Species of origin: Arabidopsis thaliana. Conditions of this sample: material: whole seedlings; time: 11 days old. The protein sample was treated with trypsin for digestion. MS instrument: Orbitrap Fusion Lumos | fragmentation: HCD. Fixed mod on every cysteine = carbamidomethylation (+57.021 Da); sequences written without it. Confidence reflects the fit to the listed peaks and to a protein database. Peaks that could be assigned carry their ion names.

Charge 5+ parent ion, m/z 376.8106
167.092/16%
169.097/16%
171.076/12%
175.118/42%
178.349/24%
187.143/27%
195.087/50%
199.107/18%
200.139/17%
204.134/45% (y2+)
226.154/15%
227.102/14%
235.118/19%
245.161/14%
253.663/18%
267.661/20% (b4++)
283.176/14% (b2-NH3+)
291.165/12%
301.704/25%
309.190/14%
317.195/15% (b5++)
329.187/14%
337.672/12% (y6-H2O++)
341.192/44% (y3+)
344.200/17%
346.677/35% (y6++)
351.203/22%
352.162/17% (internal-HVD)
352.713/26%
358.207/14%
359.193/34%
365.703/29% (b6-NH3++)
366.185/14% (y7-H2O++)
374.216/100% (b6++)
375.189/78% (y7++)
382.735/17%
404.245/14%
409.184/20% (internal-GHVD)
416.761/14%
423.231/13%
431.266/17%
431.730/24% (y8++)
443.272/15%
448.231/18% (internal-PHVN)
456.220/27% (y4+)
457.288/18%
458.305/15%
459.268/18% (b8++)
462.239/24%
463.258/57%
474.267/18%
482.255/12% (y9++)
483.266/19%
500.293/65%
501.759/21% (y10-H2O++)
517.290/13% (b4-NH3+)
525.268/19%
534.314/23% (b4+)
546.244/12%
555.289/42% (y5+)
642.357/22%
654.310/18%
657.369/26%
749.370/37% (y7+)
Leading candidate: [Carbamyl]-KKPHVNIGTIGHVDHGK
Assignment confidence: 0.50
Competing matches: K[Carbamyl]KPHVNIGTIGHVDHGK (0.25); KK[Carbamyl]PHVNIGTIGHVDHGK (0.10)
Precursor neutral mass: 1879.017 Da